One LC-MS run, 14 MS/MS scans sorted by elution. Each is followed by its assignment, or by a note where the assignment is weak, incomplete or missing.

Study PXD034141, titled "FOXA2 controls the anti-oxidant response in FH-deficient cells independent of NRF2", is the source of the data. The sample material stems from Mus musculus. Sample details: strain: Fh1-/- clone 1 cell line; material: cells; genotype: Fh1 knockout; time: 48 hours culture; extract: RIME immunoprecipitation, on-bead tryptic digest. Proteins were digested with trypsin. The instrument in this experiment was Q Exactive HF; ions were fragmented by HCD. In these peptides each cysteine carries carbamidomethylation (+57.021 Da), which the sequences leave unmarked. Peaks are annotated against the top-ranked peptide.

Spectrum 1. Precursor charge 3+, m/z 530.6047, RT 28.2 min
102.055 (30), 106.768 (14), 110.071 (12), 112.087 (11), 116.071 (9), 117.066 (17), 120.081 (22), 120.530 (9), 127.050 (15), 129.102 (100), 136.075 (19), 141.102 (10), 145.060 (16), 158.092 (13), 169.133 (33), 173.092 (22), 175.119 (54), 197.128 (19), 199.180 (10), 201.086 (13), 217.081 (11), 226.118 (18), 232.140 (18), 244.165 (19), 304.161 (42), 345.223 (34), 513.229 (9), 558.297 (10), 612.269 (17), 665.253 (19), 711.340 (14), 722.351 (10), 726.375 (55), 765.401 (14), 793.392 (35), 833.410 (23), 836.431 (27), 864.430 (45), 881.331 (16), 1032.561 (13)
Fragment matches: 102.06 immonium E, 112.09 immonium R-17, 158.09 y1-17, 173.09 a2, 175.12 y1, 201.09 b2, 304.16 y2, 513.23 y4-17, 722.35 b8, 726.38 y6, 765.40 a9, 793.39 b9, 836.43 a10, 864.43 b10
Plausible peptides:
- AEGPRPGGAAPVPEER 0.90
Modified residues: none
From protein: RAB34, member RAS oncogene family (Rab34, A0A140LIX7)
Order taken from the database: A1-E2, G3-G8, P11-E14
Probably mixed in: ADRDPGVSEDMDER [z=3] - 612.27 b6, 665.25 y5, 711.34 b7, 881.33 y7

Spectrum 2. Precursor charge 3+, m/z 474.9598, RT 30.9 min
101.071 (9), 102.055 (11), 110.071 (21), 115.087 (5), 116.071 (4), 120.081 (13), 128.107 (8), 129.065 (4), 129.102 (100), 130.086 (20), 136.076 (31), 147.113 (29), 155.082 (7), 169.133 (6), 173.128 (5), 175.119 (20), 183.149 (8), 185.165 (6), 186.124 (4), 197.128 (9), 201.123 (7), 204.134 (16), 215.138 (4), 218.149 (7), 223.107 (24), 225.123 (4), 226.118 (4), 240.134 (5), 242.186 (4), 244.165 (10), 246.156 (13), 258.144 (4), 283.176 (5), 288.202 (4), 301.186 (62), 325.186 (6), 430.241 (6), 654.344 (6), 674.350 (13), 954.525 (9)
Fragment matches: 101.07 immonium Q, 129.10 y1-18, 130.09 y1-17, 147.11 y1, 186.12 y2-18, 204.13 y2, 283.18 y3-18, 301.19 y3, 325.19 int PVQ, 654.34 int PVQLTD, 954.53 y9
Plausible peptides:
- KVLKPVQLTDPGK 0.90
Modified residues: none
From protein: RNA 3'-terminal phosphate cyclase-like protein (Rcl1, Q9JJT0)
Order taken from the database: K1-K4, P5-D10

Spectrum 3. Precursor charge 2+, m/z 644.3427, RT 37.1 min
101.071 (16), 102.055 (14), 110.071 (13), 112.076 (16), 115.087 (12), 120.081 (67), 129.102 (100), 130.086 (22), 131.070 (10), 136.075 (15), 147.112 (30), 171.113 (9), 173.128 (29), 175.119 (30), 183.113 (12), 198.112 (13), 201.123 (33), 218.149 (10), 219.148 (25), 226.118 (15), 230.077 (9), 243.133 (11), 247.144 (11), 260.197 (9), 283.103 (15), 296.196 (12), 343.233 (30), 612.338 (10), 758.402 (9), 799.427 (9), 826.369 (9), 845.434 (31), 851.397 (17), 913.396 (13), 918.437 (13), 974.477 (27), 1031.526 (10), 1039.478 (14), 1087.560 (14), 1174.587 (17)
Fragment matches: 101.07 immonium Q, 102.06 immonium E, 129.10 y1-18, 130.09 y1-17, 147.11 y1, 173.13 a2, 183.11 b2-18, 201.12 b2, 296.20 b3-18, 343.23 y3, 758.40 y7, 845.43 y8, 974.48 y9, 1087.56 y10, 1174.59 y11
Plausible peptides:
- ISLESSQAEPVK 0.99
Modified residues: none
From protein: Proliferation marker protein Ki-67 (Mki67, E9PVX6)
Order taken from the database: S6-E9, P10-V11

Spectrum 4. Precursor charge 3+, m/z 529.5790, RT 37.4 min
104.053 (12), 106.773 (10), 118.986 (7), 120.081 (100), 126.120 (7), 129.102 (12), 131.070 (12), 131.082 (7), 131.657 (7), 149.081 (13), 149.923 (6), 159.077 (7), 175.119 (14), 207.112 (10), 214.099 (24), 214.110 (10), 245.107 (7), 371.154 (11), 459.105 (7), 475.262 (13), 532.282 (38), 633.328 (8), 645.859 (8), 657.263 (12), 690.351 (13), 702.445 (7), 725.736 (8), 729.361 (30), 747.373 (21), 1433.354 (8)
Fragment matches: 104.05 immonium M, 120.08 immonium F, 131.08 int SA-28, 159.08 int SA, 175.12 y1, 371.15 b4-17, 475.26 y5, 532.28 y6, 633.33 y7, 690.35 y8, 729.36 y9-18, 747.37 y9
Plausible peptides:
- QTSAMSSFGGTGGGSVR 0.90
Modified residues: none
From protein: Keratin, type I cytoskeletal 19 (Krt19, P19001)
Order taken from the database: Q1-F8, G13-V16

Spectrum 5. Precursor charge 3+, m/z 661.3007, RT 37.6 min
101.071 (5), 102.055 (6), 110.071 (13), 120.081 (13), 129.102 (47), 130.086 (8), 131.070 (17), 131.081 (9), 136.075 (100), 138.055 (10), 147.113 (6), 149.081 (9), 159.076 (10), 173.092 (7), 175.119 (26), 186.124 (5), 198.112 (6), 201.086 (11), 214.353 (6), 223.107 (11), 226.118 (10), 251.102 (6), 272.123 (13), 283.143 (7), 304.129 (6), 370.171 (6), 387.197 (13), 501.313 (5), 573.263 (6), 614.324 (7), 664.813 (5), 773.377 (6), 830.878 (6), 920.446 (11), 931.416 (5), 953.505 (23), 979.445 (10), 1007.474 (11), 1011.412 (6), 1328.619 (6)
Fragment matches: 102.06 immonium E, 110.07 immonium H, 120.08 immonium F, 131.08 a2, 136.08 immonium Y, 159.08 b2, 175.12 y1, 223.11 int SY-28, 251.10 int SY, 272.12 int SPS, 304.13 b3-18, 370.17 y3-17, 387.20 y3, 573.26 y5, 664.81 y12^2, 773.38 y7, 830.88 y16^2, 920.45 y8, 1007.47 y9, 1328.62 y12
Plausible peptides:
- ASYSGTSPSHSFISGEPDR 0.99
Modified residues: none
From protein: Pleckstrin homology-like domain family B member 2 (Phldb2, Q8K1N2)
Order taken from the database: A1-S2, S4-S7, P8-H10, I13-S14, G15-E16, P17-D18

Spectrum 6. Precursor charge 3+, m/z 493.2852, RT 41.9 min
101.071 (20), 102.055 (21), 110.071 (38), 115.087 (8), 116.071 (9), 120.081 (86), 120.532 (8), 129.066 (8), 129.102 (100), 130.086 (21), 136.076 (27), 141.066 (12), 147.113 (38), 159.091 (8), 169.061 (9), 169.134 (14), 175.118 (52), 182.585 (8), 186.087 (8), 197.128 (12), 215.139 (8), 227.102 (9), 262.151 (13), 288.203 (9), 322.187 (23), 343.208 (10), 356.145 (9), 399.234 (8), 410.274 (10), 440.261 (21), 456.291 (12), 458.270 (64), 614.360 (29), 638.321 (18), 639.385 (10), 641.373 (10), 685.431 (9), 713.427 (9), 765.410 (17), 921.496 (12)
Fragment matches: 102.06 immonium E, 175.12 y1, 197.13 b4-17^2, 262.15 y2, 343.21 y3-18, 356.15 int PEE, 410.27 b4, 440.26 y4-18, 458.27 y4, 614.36 y6, 713.43 y7, 765.41 b7, 921.50 b9
Plausible peptides:
- KLPAPEEVGVPVSR 0.99
Modified residues: none
From protein: Ubiquitin carboxyl-terminal hydrolase 36 (Usp36, B1AQJ2)
Order taken from the database: K1-A4, P5-E7, P11-V12

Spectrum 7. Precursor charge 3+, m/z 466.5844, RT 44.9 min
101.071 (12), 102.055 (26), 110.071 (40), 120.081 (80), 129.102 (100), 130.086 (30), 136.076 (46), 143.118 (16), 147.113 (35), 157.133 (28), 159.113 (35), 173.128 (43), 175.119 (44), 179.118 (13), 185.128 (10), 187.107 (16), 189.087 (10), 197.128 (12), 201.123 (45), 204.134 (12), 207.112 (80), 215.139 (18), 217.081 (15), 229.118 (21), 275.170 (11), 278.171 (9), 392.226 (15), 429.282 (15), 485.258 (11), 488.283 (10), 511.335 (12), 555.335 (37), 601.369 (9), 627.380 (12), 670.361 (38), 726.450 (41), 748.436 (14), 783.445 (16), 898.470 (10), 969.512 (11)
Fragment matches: 101.07 immonium Q, 102.06 immonium E, 120.08 immonium F, 136.08 immonium Y, 173.13 a2, 175.12 y1, 201.12 b2, 485.26 y7^2, 969.51 y7
Plausible peptides:
- LSVEIYDKFQR 0.55
- LTDFNFLMVLGK 0.10
More than one peptide fits the precursor and some of the fragments.

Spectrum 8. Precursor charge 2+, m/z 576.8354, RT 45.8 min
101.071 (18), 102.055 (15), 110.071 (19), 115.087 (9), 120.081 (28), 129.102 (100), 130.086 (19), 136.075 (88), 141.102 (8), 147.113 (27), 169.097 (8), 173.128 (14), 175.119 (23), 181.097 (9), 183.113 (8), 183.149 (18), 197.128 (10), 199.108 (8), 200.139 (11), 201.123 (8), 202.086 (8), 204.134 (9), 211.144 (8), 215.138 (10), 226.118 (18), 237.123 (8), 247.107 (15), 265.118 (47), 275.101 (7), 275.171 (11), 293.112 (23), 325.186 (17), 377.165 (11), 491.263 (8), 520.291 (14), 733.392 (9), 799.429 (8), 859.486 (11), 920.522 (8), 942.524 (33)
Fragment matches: 101.07 immonium Q, 102.06 immonium E, 129.10 y1-18, 130.09 y1-17, 147.11 y1, 183.15 a2, 211.14 b2, 520.29 y10^2, 942.52 y9
Plausible peptides:
- LPPASQLEGLK 0.90
Modified residues: none
From protein: Centrobin (Cntrob, Q8CB62)
Order taken from the database: P3-L10

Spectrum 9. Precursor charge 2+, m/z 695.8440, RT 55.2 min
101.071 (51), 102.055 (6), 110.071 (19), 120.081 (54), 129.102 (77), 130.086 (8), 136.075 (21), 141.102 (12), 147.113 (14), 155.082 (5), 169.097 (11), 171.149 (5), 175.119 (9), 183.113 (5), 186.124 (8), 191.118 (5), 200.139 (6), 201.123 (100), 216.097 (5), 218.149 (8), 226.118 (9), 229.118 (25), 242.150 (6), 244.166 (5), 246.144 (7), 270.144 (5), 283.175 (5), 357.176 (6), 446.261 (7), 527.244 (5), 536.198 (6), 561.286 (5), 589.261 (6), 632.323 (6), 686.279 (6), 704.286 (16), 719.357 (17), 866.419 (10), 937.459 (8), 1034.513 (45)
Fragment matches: 101.07 immonium Q, 120.08 immonium F, 129.10 y1-18, 130.09 y1-17, 141.10 int PA-28, 147.11 y1, 169.10 int PA, 200.14 y2-18, 201.12 a2, 218.15 y2, 226.12 int QP, 229.12 b2, 242.15 int IQ, 357.18 b3, 446.26 y4, 561.29 y5, 589.26 int PAFSAD, 632.32 y6, 719.36 y7, 866.42 y8, 937.46 y9, 1034.51 y10
Plausible peptides:
- DIQPAFSADDIAK 0.99
Modified residues: none
From protein: DNA replication licensing factor MCM3 (Mcm3, P25206)
Order taken from the database: D1-I2, D10-I11

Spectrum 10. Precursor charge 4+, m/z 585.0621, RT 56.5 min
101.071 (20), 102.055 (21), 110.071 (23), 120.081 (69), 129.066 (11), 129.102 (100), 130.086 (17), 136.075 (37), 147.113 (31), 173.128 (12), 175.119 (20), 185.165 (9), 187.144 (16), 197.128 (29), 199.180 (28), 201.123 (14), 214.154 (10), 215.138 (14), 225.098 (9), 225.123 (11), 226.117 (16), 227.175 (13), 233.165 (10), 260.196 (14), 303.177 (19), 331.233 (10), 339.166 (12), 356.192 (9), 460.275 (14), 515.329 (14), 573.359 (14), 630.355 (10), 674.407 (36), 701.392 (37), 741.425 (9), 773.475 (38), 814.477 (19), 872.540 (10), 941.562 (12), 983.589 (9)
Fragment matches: 101.07 a1, 102.06 immonium E, 110.07 immonium H, 129.10 y1-18, 130.09 y1-17, 147.11 y1, 214.15 a2, 225.12 b2-17, 260.20 y2, 331.23 y3, 460.28 y4, 573.36 y5, 674.41 y6, 773.48 y7, 872.54 y8
Plausible peptides:
- QLEETQHDKDQLVVTIEALK 0.90
Modified residues: none
From protein: Liprin-alpha 1 (Ppfia1, B8QI33)
Order taken from the database: Q1-L12

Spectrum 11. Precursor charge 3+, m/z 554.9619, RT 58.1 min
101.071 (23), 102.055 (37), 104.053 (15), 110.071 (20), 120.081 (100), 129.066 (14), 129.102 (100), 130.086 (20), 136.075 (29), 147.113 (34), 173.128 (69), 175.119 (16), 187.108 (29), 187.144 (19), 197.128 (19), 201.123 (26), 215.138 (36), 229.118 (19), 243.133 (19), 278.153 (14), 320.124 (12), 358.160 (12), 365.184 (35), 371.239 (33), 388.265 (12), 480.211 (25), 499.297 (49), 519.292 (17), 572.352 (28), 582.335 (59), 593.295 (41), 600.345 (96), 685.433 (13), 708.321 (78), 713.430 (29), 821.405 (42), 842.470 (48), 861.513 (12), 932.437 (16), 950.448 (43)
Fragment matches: 101.07 immonium Q, 102.06 immonium E, 104.05 immonium M, 129.10 y1-18, 130.09 y1-17, 147.11 y1, 187.14 int TL-28, 197.13 int TL-18, 201.12 int ID-28, 215.14 int TL, 229.12 int ID, 243.13 int LE, 278.15 y2, 358.16 int EID, 365.18 y3, 371.24 b3, 480.21 y4, 499.30 b4, 572.35 a5, 582.34 b5-18, 593.30 y5, 600.35 b5, 685.43 a6, 708.32 y6, 713.43 b6, 821.41 y7, 842.47 b7, 932.44 y8-18, 950.45 y8
Plausible peptides:
- RTLQTLEIDLDSMK 0.99
Modified residues: none
From protein: Keratin, type I cytoskeletal 18 (Krt18, P05784)
Order taken from the database: R1-L3

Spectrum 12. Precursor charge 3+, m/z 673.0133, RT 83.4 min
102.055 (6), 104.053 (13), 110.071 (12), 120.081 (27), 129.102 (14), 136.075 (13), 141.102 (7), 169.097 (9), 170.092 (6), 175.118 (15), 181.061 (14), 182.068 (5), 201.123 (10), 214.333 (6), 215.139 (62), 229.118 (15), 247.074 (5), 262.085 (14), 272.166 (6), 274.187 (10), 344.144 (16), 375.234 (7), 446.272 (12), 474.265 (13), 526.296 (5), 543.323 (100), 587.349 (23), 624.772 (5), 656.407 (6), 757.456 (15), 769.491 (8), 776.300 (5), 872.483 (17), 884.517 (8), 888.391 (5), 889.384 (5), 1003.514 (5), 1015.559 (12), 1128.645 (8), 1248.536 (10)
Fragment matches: 104.05 immonium M, 110.07 immonium H, 136.08 immonium Y, 141.10 int PA-28, 169.10 int PA, 175.12 y1, 201.12 int IS, 229.12 int DL, 247.07 int MD, 262.09 b2, 272.17 y5^2, 375.23 y3, 446.27 y4, 526.30 y5-17, 543.32 y5, 624.77 b10^2, 656.41 y6, 769.49 y7, 776.30 b6, 884.52 y8, 889.38 b7, 1015.56 y9, 1128.65 y10, 1248.54 b10
Plausible peptides:
- NM(ox)VDYHLIMDLIPAISR 0.99
Modified residues: oxidation on M2
From protein: RNA cytidine acetyltransferase (Nat10, Q8K224)
Order taken from the database: N1-M2, V3-H6, I15-S16

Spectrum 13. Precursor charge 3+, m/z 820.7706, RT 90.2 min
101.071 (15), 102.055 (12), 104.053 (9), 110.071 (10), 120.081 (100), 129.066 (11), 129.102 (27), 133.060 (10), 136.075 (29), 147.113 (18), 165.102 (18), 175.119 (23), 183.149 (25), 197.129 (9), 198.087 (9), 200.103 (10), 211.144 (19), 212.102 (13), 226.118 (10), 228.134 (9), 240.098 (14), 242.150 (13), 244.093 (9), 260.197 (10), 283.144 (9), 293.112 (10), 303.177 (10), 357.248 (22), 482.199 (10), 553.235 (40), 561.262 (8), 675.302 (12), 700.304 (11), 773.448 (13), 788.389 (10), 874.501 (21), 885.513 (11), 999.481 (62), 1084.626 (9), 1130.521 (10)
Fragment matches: 101.07 immonium Q, 102.06 immonium E, 120.08 immonium F, 129.10 y1-18, 147.11 y1, 260.20 y2, 773.45 y7, 874.50 y8, 1084.63 y10, 1130.52 b10-18
Plausible peptides:
- TEETLFEIQGIDPITSAIQNLK 0.60

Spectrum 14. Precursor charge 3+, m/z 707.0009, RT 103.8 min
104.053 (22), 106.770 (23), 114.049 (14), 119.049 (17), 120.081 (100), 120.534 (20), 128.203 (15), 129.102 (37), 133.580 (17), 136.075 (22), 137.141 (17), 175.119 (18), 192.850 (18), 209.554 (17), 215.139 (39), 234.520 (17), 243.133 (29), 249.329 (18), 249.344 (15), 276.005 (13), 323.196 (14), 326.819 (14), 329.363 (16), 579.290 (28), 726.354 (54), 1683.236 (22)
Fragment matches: 104.05 immonium M, 120.08 immonium F, 175.12 y1, 215.14 a2, 243.13 b2, 579.29 y5, 726.35 y6
Plausible peptides:
- ELLETLGMMDM(ox)LFATMTR 0.20
- ELLETLGMM(ox)DMLFATMTR 0.20
- ELLETLGM(ox)MDMLFATMTR 0.15
Same sequence; the site is what is uncertain.